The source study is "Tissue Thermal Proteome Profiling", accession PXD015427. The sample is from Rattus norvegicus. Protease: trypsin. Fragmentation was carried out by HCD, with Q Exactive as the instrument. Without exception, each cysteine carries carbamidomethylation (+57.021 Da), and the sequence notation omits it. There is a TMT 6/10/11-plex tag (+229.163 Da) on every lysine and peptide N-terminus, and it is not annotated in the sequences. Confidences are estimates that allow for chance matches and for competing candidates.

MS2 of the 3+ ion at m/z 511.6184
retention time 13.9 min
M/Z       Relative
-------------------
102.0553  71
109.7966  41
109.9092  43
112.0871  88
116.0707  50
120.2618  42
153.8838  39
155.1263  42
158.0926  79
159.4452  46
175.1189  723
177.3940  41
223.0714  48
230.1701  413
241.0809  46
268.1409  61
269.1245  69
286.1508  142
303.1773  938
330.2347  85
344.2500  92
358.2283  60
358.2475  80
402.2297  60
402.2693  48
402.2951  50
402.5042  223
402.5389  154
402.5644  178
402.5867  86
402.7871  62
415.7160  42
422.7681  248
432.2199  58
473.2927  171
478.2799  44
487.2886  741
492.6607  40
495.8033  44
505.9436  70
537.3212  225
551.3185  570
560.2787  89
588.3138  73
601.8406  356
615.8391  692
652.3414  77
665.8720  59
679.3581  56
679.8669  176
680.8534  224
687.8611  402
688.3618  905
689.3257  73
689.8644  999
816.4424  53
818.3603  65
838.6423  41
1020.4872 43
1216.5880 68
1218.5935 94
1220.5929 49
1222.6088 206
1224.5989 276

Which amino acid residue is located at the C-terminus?
Arginine [R].

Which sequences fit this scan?
QKEEQEQR
ID confidence: 0.99

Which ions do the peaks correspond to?
m/z 102.0553: imm E
m/z 112.0871: imm R-NH3
m/z 158.0926: y1-NH3
m/z 175.1189: y1
m/z 230.1701: tag ion
m/z 286.1508: y2-NH3
m/z 303.1773: y2
m/z 330.2347: a1
m/z 358.2283: b1
m/z 358.2475: b2^2
m/z 422.7681: b3^2
m/z 432.2199: y3
m/z 478.2799: b4-H2O^2
m/z 487.2886: b4^2
m/z 505.9436: parent-NH3^3
m/z 551.3185: b5^2
m/z 560.2787: y4
m/z 588.3138: y7^2
m/z 615.8391: b6^2
m/z 679.8669: b7^2
m/z 689.3257: y5
m/z 818.3603: y6

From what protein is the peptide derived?
eIF-2-alpha kinase GCN2 (Eif2ak4, D4A7V9), residues 166 to 173.